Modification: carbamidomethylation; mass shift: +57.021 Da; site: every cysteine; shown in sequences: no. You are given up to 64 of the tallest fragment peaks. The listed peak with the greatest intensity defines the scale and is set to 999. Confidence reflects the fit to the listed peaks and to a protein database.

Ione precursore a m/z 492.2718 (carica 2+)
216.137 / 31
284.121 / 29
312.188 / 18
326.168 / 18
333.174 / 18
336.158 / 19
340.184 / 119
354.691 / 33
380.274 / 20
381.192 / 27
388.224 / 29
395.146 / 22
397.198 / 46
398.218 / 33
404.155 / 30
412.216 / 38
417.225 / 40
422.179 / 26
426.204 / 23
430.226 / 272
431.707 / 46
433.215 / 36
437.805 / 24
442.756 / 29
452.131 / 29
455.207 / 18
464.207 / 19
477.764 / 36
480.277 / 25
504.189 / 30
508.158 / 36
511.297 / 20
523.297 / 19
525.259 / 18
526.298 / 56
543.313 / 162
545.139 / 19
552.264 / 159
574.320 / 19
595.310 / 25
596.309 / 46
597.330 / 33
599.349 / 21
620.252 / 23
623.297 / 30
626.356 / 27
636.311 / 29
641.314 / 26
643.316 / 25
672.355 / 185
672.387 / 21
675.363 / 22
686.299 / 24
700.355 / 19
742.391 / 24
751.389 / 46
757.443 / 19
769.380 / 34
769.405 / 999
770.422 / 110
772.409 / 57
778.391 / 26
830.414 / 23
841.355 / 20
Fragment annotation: y3 +DAK at 333.174; y4 +P at 430.226; y5 +L at 543.313; y6 +E at 672.355; y7 +P at 769.405; b3 +TLP at 312.188; y4-H2O at 412.216; y7-H2O at 751.389; internal-PDA at 284.121; internal-LPD at 326.168; internal-LPE at 340.184; internal-PELPD at 552.264; internal-PELPDA at 623.297
Leading candidate: TLPELPDAK [99%]
Modifications: none; Chemical formula: C44H74N10O15; Precursor error: -4.5 ppm; Share of listed intensity explained: 58%; Protein: Aspartyl/glutamyl-tRNA(Asn/Gln) amidotransferase subunit B (gatB, Q9A5L1); Protein positions: 316-324; Order taken from the database: T1-L2, D7-K9

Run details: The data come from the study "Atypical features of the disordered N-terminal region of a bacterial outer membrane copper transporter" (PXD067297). This one is from Caulobacter vibrioides NA1000. Sample details: strain: NA1000; medium: PYE. Proteolysis was carried out with trypsin. Run on timsTOF Pro.